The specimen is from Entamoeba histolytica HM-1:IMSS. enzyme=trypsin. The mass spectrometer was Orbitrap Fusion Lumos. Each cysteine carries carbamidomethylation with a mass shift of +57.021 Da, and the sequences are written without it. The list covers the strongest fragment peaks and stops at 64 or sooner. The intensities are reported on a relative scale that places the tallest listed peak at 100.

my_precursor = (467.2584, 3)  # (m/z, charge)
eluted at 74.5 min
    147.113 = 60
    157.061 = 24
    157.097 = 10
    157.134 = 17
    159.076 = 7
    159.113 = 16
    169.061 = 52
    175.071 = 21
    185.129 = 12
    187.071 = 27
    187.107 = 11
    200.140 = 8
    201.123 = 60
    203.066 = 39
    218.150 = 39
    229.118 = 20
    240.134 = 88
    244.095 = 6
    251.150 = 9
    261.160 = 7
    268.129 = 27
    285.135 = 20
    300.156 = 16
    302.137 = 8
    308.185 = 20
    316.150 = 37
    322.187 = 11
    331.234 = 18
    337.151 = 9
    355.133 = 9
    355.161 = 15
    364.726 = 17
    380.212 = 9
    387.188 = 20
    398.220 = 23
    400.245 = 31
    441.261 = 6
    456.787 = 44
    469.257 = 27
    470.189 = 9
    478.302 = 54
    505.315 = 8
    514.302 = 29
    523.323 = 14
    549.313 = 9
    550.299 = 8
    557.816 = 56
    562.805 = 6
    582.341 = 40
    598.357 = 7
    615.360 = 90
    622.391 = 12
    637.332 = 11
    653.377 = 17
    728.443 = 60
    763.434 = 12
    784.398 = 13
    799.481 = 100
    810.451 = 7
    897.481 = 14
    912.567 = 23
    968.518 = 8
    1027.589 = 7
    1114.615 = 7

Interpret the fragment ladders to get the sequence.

Precursor: m/z 467.2584; charge: 3+; neutral mass: 1398.753 Da.

Starting from water plus a proton (19.018), the y series reads from the C-terminus:
y1 147.113: +128.095 = K
y2 218.150: +71.037 = A
y3 331.234: +113.084 = L/I
y4 478.302: +147.068 = F
y5 615.360: +137.058 = H
y6 728.443: +113.083 = L/I
y7 799.481: +71.038 = A
y8 912.567: +113.086 = L/I
y9 1027.589: +115.022 = D
y10 1114.615: +87.026 = S
The gap from the last y ion to the whole peptide (MH+) is 285.15, which corresponds to a gap, perhaps E + R, or V + W

Partial sequence: [285.15 Da]SDLALHFLAK. I and L are not distinguished.

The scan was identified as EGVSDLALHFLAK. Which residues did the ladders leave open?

- EGV: calculated 285.132, observed 285.15
The peptide's calculated mass is 1398.751 Da.

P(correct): 0.99
Identified fragments: [(147.113, "y1"), (218.150, "y2"), (331.234, "y3"), (478.302, "y4"), (615.360, "y5"), (308.185, "y5++"), (728.443, "y6"), (364.726, "y6++"), (799.481, "y7"), (400.245, "y7++"), (912.567, "y8"), (456.787, "y8++"), (1027.589, "y9"), (514.302, "y9++"), (1114.615, "y10"), (557.816, "y10++"), (187.071, "b2"), (200.140, "y2-H2O"), (201.123, "y2-NH3"), (169.061, "b2-H2O"), (268.129, "b3-H2O"), (355.161, "b4-H2O"), (470.189, "b5-H2O"), (159.076, "a2"), (157.097, "internal GV"), (157.134, "internal LA-CO"), (159.113, "internal VS-CO"), (175.071, "internal SD-CO"), (185.129, "internal LA"), (187.107, "internal VS"), (203.066, "internal SD"), (229.118, "internal DL"), (251.150, "internal LH"), (261.160, "internal FL"), (285.135, "internal HF"), (300.156, "internal DLA"), (302.137, "internal VSD"), (316.150, "internal SDL"), (322.187, "internal ALH"), (387.188, "internal SDLA"), (398.220, "internal LHF"), (469.257, "internal ALHF")]